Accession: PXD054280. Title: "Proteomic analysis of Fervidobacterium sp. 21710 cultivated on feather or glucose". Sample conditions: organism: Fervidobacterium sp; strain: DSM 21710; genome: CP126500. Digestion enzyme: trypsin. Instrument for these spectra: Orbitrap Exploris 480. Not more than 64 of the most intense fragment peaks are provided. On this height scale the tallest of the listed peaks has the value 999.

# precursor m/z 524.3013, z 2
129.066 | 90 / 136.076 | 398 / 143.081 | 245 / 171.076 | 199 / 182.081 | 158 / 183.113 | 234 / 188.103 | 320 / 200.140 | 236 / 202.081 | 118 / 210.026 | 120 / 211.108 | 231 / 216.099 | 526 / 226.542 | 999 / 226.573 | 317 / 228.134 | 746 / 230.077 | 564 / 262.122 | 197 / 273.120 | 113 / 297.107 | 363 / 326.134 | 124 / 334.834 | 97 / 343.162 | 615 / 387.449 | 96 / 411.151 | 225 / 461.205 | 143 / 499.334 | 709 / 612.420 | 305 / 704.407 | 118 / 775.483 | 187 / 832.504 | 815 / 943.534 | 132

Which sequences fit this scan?
1. NTGYLPVRK | confident, 99%

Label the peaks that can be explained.
832.504 is y7, 499.334 is y4, 216.099 is b2, 136.076 is Y immonium, 188.103 is a2, 612.420 is y5, 775.483 is y6, 273.120 is b3